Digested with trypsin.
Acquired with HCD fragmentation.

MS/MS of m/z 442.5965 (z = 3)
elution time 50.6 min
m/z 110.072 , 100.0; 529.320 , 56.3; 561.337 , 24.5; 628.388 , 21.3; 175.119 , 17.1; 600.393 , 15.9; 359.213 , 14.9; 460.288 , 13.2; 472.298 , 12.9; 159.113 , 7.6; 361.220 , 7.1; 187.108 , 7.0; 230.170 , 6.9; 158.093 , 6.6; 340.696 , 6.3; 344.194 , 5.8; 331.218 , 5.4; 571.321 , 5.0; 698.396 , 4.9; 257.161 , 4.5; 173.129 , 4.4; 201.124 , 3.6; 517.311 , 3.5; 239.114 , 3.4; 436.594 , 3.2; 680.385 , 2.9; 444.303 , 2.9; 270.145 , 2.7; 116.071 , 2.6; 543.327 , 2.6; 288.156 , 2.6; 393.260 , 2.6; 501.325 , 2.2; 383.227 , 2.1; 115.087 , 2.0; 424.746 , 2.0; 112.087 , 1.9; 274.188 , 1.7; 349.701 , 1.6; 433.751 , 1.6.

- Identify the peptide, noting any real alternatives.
  (tmt)-ELGVHTVSVR 99%

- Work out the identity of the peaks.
  110.072 [immonium H], 529.320 [b3], 561.337 [y5], 628.388 [b4], 175.119 [y1], 600.393 [a4], 359.213 [b1], 460.288 [y4], 472.298 [b2], 159.113 [internal VS-28], 361.220 [y3], 187.108 [internal VS], 230.170 [tag ion], 158.093 [y1-17], 340.696 [y6-18^2], 344.194 [y3-17], 331.218 [a1], 698.396 [y6], 257.161 [y2-17], 173.129 [internal TV-28], 201.124 [internal TV], 239.114 [internal HT], 436.594 [p-18^3], 680.385 [y6-18], 444.303 [a2], 270.145 [internal TVS-18], 543.327 [y5-18], 288.156 [internal TVS], 501.325 [a3], 383.227 [b5^2], 424.746 [b6-18^2], 112.087 [immonium R-17], 274.188 [y2], 349.701 [y6^2], 433.751 [b6^2]

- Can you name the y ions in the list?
  y1, y2, y3, y4, y5 and y6.

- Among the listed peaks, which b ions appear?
  b1, b2, b3, b4, b5 and b6.

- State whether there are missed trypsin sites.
  No.